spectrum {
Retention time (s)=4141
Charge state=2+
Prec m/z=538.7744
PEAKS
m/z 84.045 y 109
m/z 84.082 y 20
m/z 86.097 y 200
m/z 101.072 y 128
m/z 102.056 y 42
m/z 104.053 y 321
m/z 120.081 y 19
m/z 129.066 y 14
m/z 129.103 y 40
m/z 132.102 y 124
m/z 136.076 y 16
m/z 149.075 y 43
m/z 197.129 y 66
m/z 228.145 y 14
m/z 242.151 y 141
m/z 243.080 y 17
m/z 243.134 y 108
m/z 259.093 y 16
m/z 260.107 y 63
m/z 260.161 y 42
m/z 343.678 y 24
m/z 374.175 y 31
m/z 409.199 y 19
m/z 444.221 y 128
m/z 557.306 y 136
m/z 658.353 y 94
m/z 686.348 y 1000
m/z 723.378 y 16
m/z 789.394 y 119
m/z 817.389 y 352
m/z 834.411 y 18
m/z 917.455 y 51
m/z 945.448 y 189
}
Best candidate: ARTDLEMQI
Confidence: confident, 99%
Chemical formula: C44H77N13O16S; Calculated monoisotopic mass: 1075.5332 Da; Intensity explained: 92%; Measured neutral mass: 1075.534 Da; Order taken from the database: A1-R2, T3-D4
Peak labels: [(84.045, "imm. E-H2O"), (86.097, "imm. L/I"), (101.072, "imm. Q"), (102.056, "imm. E"), (104.053, "imm. M"), (132.102, "y1"), (228.145, "b2"), (242.151, "y2-H2O"), (243.134, "y2-NH3"), (260.107, "internal MQ"), (260.161, "y2"), (343.678, "b6++"), (374.175, "y3-NH3"), (409.199, "b7++"), (444.221, "b4"), (557.306, "b5"), (658.353, "a6"), (686.348, "b6"), (789.394, "a7"), (817.389, "b7"), (917.455, "a8"), (945.448, "b8")]

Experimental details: Origin (species): Homo sapiens. Recorded for this sample: material: ovarian tumor tissue; clinical group: high-grade serous ovarian carcinoma; extract: MHC class I immunoprecipitated peptides (W6/32). The peptides were measured without protease digestion. The data come from Q Exactive HF.